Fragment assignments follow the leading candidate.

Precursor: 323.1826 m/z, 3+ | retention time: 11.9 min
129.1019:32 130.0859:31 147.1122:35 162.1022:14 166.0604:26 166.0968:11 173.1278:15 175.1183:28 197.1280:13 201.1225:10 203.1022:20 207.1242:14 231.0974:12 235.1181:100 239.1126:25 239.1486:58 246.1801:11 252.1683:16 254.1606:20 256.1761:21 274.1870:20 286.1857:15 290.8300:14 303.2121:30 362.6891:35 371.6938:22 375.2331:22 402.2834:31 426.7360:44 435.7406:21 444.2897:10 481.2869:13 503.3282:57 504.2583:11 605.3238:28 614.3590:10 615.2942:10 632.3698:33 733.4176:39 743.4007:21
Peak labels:
* 129.1019 = y1-18
* 130.0859 = y1-17
* 147.1122 = y1
* 173.1278 = TV-28 internal
* 201.1225 = TV internal
* 203.1022 = TE-28 internal
* 207.1242 = a2
* 231.0974 = TE internal
* 235.1181 = b2
* 239.1126 = HT internal
* 252.1683 = y4(2+)
* 256.1761 = VR internal
* 286.1857 = y2-17
* 290.8300 = y7(3+)
* 303.2121 = y2
* 402.2834 = y3
* 426.7360 = y7-18(2+)
* 435.7406 = y7(2+)
* 503.3282 = y4
* 614.3590 = y5-18
* 632.3698 = y5
* 733.4176 = y6
Best candidate: PHTETVRK (0.99)
Elemental formula: C41H70N14O13 | Theoretical neutral mass: 966.5247 Da | Error: +1.3 ppm | Share of listed intensity explained: 63% | Bonds covered: 7 of 7 | From protein: Alpha-2-macroglobulin (A2M, P01023) | Organism: Homo sapiens

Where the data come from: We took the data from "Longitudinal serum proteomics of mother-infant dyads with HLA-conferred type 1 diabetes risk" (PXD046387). Material from Homo sapiens was analysed. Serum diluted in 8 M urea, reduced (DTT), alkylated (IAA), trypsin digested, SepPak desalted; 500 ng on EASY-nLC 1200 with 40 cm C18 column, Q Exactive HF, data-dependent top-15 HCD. The sample: material: serum; clinical group: HLA-conferred type 1 diabetes risk; time: time of delivery. Proteins were subjected to digestion with trypsin. Acquisition: HCD on Q Exactive HF.